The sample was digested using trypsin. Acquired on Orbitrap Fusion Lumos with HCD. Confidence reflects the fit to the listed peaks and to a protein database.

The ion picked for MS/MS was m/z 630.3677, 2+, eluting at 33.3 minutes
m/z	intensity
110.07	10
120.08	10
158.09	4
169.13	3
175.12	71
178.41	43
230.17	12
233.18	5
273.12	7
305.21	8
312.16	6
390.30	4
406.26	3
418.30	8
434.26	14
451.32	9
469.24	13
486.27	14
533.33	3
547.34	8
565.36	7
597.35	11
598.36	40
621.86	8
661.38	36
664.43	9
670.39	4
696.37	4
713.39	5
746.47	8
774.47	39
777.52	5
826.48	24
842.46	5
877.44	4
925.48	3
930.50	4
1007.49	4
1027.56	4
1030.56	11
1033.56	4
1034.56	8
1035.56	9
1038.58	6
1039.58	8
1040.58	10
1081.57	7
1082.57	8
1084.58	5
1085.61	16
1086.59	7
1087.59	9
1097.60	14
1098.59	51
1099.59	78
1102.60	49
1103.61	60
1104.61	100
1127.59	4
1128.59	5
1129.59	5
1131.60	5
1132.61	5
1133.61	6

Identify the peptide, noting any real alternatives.
(+304.21)-ELNLPVDR
Certainty: 0.95

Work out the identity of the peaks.
y1 at 175.12 | b4 at 774.47 | b3 at 661.38 | y7 at 826.48 | b7 at 1085.61 | y4 at 486.27 | b1 at 434.26 | y4-NH3 at 469.24 | a4 at 746.47 | tag ion at 305.21 | b2 at 547.34 | y2-NH3 at 273.12 | int(PVD) at 312.16 | y6 at 713.39 | y6-NH3 at 696.37 | y1-NH3 at 158.09 | a1 at 406.26

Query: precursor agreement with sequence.
Theoretical m/z 630.3676; mass error +0.2 ppm.

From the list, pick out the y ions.
y1, y4, y6 and y7.

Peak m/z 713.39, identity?
The ion y6 gives the peak at m/z 713.39; it corresponds to the last 6 residues (NLPVDR), charge 1+.

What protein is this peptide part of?
DNA polymerase subunit gamma-1 (POLG, P54098), residues 1007 to 1014.